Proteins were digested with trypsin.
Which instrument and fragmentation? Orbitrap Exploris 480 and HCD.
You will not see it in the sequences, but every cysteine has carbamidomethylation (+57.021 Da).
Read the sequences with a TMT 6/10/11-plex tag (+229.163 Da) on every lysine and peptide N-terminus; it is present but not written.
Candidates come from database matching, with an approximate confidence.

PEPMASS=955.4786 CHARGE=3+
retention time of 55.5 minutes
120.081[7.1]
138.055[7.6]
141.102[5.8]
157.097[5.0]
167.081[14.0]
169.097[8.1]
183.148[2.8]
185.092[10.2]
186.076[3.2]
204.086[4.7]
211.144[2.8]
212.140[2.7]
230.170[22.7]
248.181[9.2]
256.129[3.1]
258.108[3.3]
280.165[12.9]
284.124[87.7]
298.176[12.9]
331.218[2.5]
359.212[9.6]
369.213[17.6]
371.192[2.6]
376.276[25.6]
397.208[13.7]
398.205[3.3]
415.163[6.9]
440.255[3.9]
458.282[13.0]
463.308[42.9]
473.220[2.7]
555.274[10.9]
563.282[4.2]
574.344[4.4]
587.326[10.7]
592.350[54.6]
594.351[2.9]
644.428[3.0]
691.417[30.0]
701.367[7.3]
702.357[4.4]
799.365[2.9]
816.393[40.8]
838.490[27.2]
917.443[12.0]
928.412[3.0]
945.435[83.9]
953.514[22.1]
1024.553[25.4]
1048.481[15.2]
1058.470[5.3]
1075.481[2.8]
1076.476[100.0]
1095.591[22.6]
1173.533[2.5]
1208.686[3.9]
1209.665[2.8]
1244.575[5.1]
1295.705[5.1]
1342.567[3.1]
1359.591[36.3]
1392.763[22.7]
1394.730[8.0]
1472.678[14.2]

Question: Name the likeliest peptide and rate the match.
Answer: EVENDEMPADLPSLAADFVESK
Chance of being right: 99%

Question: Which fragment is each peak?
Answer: 1076.476: b7 | 284.124: int PAD | 945.435: b6 | 592.350: y3 | 463.308: y2 | 816.393: b5 | 1359.591: b10 | 691.417: y4 | 838.490: y5 | 376.276: y1 | 1024.553: y7 | 230.170: whole tag | 1392.763: y11 | 1095.591: y8 | 953.514: y6 | 369.213: int PSLA | 1048.481: a7 | 1472.678: b11 | 167.081: int PS-H2O | 397.208: int PADL | 458.282: b2 | 298.176: int LPS | 280.165: int LPS-H2O | 917.443: a6 | 555.274: int PSLAAD | 587.326: b3 | 185.092: int PS | 359.212: b1 | 169.097: int PA | 701.367: b4 | 120.081: imm(F) | 415.163: int MPAD | 141.102: int PA-CO | 1058.470: b7-H2O | 1295.705: y10 | 1244.575: b9 | 157.097: int PS-CO | 574.344: y3-H2O | 1208.686: y9 | 258.108: int AAD | 1342.567: b10-NH3 | 928.412: b6-NH3 | 799.365: b5-NH3 | 183.148: int LP-CO | 211.144: int LP | 371.192: int LAAD | 1173.533: b8 | 331.218: a1

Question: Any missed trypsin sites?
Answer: Zero.